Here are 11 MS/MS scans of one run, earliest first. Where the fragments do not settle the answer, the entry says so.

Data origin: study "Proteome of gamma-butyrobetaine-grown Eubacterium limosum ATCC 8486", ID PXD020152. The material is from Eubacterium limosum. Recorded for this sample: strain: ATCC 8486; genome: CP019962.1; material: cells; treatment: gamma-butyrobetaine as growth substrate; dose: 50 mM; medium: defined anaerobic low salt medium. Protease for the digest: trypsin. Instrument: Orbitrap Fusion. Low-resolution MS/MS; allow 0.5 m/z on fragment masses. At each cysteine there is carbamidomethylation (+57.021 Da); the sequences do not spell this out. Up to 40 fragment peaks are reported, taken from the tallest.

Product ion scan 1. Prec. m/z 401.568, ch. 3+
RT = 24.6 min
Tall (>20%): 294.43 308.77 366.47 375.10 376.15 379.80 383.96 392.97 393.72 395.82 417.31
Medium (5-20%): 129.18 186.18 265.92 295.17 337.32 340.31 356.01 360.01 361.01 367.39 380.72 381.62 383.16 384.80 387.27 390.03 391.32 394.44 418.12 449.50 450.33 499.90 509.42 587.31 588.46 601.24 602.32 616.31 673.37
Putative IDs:
* GKPYGLGIGVNK [0.90]
Mods: none
Identified fragments:
  360.01 y3
  417.31 y4
  587.31 y6
  294.43 y6^2+
  509.42 y10^2+
  186.18 b2
  616.31 b6
  308.77 b6^2+
  673.37 b7
  337.32 b7^2+
  395.82 p-18^3+
  418.12 y4 M+1

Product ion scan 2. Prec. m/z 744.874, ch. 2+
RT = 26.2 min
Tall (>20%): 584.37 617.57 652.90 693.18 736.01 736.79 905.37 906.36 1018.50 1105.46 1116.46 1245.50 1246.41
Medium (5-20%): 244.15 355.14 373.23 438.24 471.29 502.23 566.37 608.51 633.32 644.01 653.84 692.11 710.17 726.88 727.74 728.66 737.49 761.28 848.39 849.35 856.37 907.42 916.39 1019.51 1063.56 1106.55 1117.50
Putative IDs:
* AIAQSIGSQMEEPK [0.99]
Mods: none
Identified fragments:
  244.15 y2
  373.23 y3
  502.23 y4
  633.32 y5
  761.28 y6
  848.39 y7
  905.37 y8
  1018.50 y9
  1105.46 y10
  617.57 y11^2+
  652.90 y12^2+
  471.29 b5
  584.37 b6
  856.37 b9
  1116.46 b11
  1245.50 b12
  355.14 y3-18
  566.37 b6-18
  736.01 p-18^2+
  849.35 y7 M+1
  906.36 y8 M+1
  1019.51 y9 M+1
  1106.55 y10 M+1
  1117.50 b11 M+1
  1246.41 b12 M+1

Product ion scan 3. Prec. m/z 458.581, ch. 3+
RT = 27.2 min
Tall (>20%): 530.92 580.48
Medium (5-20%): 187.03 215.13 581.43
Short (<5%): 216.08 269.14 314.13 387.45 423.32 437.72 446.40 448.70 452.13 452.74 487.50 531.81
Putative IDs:
* DVVSVIEVDKDR [0.90]
Mods: none
Identified fragments:
  437.72 y7^2+
  530.92 y9^2+
  580.48 y10^2+
  215.13 b2
  314.13 b3
  187.03 a2
  452.74 p-18^3+

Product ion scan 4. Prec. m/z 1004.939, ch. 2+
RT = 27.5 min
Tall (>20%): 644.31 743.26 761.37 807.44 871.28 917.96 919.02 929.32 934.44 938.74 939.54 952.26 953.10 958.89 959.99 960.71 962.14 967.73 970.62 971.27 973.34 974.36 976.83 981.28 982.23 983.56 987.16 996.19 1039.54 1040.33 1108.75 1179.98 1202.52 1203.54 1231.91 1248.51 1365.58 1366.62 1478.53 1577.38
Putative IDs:
* GDKDDLYYYDEEAGEVK [0.99]
Mods: none; Species: Eubacterium limosum
Identified fragments:
  761.37 y7
  1039.54 y9
  1202.52 y10
  1365.58 y11
  1478.53 y12
  919.02 y15^2+
  976.83 y16^2+
  644.31 b6
  807.44 b7
  970.62 b8
  1248.51 b10
  996.19 p-18^2+
  1203.54 y10 M+1
  1366.62 y11 M+1

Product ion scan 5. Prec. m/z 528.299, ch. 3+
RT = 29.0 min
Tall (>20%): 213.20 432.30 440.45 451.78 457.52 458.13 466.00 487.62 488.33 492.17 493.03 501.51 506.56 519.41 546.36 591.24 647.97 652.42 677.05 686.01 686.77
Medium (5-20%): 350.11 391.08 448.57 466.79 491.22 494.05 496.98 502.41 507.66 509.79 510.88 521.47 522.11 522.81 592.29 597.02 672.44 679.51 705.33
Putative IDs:
* IVPTLQPGSVVTDTR [0.90]
Mods: none
Identified fragments:
  391.08 y3
  492.17 y4
  591.24 y5
  686.01 y13^2+
  213.20 b2
  652.42 b6
  496.98 b10^2+
  546.36 b11^2+
  597.02 b12^2+
  592.29 y5 M+1

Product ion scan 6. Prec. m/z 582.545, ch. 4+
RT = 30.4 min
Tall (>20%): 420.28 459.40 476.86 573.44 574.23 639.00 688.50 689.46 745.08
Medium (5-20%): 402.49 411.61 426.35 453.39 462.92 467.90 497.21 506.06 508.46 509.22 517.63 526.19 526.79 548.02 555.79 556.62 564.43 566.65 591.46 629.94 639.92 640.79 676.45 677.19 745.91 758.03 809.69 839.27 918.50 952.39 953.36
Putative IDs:
* TDHLNEELVMTQEGLDNLKK [0.90]
Mods: none; Species: Eubacterium limosum
Identified fragments:
  573.44 y10^2+
  639.00 y11^2+
  426.35 y11^3+
  688.50 y12^2+
  459.40 y12^3+
  745.08 y13^2+
  497.21 y13^3+
  809.69 y14^2+
  839.27 b7
  420.28 b7^2+
  952.39 b8
  476.86 b8^2+
  526.19 b9^2+
  629.94 y11-18^2+
  953.36 b8 M+1

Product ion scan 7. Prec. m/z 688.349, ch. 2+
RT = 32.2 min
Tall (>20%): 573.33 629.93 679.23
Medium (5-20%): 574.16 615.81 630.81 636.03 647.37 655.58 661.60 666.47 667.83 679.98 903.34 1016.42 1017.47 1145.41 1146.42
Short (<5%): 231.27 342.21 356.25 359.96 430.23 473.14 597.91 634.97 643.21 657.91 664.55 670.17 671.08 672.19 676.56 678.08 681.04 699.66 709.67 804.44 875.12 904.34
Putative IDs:
* RGDGAEM(+15.99)AVIELV [0.99]
Mods: oxidation on M7; Species: Eubacterium limosum
Identified fragments:
  231.27 y2
  359.96 y3
  473.14 y4
  643.21 y6
  804.44 b8
  903.34 b9
  1016.42 b10
  1145.41 b11
  573.33 b11^2+
  629.93 b12^2+
  342.21 y3-18
  679.23 p-18^2+
  904.34 b9 M+1
  1017.47 b10 M+1
  1146.42 b11 M+1

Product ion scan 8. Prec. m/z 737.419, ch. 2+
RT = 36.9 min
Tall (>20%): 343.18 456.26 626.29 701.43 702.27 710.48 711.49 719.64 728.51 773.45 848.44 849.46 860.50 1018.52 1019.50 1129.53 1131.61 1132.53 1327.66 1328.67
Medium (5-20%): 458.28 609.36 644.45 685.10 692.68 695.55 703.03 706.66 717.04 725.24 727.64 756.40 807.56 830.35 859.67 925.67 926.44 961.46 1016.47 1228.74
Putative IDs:
* NDIIGIFGGEIVVK [0.99]
Mods: none
Identified fragments:
  458.28 y4
  644.45 y6
  701.43 y7
  848.44 y8
  961.46 y9
  1018.52 y10
  1131.61 y11
  343.18 b3
  456.26 b4
  626.29 b6
  773.45 b7
  830.35 b8
  1016.47 b10
  1129.53 b11
  1228.74 b12
  1327.66 b13
  609.36 b6-17
  756.40 b7-17
  728.51 p-18^2+
  849.46 y8 M+1
  1019.50 y10 M+1
  1328.67 b13 M+1

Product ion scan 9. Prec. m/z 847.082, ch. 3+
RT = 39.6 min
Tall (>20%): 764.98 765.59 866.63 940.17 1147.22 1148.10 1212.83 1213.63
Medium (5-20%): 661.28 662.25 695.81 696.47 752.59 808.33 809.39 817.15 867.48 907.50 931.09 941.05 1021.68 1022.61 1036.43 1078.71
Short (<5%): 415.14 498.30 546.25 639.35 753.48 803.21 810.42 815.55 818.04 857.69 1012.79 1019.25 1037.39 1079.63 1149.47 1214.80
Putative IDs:
* AIGHLDPGAASSAEILEVFYNHMP [0.90]
Mods: none
Identified fragments:
  498.30 y4
  661.28 y5
  808.33 y6
  907.50 y7
  1036.43 y8
  639.35 b14^2+
  695.81 b15^2+
  752.59 b16^2+
  817.15 b17^2+
  866.63 b18^2+
  940.17 b19^2+
  1021.68 b20^2+
  1078.71 b21^2+
  1147.22 b22^2+
  1212.83 b23^2+
  931.09 b19-18^2+
  662.25 y5 M+1
  809.39 y6 M+1
  1037.39 y8 M+1

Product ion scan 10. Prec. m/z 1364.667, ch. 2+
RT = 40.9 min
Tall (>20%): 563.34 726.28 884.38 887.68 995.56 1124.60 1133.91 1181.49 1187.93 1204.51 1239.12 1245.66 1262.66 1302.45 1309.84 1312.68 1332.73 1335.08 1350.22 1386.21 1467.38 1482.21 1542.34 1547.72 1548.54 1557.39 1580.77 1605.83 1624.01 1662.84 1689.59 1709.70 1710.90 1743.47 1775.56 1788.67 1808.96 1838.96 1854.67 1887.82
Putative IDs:
* DVTQVLTYVENGEVDAGLVYETDAK [0.90]
Mods: none
Identified fragments:
  563.34 y5
  726.28 y6
  995.56 y9
  1181.49 y11
  1580.77 y15
  1709.70 y16
  1808.96 y17
  1262.66 b11
  1547.72 b14
  1662.84 b15
  1245.66 b11-17

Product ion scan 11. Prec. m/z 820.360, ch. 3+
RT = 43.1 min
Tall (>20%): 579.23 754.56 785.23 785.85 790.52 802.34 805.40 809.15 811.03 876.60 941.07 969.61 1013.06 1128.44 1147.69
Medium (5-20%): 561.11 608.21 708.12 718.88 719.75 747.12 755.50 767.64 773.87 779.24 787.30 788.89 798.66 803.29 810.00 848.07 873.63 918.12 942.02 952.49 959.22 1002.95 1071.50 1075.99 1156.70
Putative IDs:
* FPAIAAEM(+15.99)EAEFLALMEGSGDDE [0.60]
Identified fragments:
  579.23 y6
  708.12 y7
  952.49 y9
  718.88 b13^2+
  754.56 b14^2+
  811.03 b15^2+
  876.60 b16^2+
  941.07 b17^2+
  969.61 b18^2+
  1013.06 b19^2+
  1156.70 b22^2+
  561.11 y6-18
  1147.69 b22-18^2+ or y22-18^2+